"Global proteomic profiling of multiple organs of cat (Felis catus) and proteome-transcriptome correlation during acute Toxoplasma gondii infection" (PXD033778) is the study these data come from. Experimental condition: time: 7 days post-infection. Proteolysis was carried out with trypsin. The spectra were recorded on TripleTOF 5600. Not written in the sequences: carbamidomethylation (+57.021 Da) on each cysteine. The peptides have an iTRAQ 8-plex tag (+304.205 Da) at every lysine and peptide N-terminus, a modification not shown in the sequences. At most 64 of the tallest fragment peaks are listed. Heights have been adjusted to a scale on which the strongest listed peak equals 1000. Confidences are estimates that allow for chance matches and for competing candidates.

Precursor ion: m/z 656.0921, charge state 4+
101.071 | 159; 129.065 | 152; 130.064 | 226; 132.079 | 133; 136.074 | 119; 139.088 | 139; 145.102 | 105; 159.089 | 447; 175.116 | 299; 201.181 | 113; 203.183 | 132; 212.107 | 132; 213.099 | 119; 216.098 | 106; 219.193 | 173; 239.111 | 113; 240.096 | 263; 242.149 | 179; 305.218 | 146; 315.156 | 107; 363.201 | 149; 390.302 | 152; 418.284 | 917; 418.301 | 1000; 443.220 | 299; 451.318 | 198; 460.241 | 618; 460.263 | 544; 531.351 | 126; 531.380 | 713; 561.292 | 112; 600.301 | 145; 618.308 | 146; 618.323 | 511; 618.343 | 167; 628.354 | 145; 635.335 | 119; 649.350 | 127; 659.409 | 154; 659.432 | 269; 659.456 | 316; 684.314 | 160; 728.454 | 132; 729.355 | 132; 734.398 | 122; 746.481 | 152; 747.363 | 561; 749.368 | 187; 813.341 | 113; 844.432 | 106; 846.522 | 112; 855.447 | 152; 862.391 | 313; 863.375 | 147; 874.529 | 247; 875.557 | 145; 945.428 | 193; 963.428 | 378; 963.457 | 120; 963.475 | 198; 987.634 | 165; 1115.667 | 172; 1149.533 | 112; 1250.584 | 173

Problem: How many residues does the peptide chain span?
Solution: Its length is 20 residues.

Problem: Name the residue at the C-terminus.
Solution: R (arginine).

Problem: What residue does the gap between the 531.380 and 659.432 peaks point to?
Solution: Peak-to-peak difference 128.052; matches glutamine (Q), residue mass 128.059.

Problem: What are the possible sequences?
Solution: LLQSQIQQQTWTDEGTPSTR - 99%

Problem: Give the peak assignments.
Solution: y1 at 175.116, y3 at 363.201, y5 at 561.292, y6 at 618.323, y7 at 747.363, y8 at 862.391, y9 at 963.428, y10 at 1149.533, y11 at 1250.584, b1 at 418.301, b2 at 531.380, b3 at 659.432, b4 at 746.481, b5 at 874.529, b6 at 987.634, b7 at 1115.667, y4-NH3 at 443.220, y6-H2O at 600.301, y7-H2O at 729.355, y9-H2O at 945.428, b4-H2O at 728.454, a1 at 390.302, internal QS at 216.098, internal LQ at 242.149, Imm-Q at 101.071, Imm-W at 159.089

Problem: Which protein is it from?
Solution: Leucyl and cystinyl aminopeptidase (LNPEP, A0ABI7WLQ8), residues 802 to 821.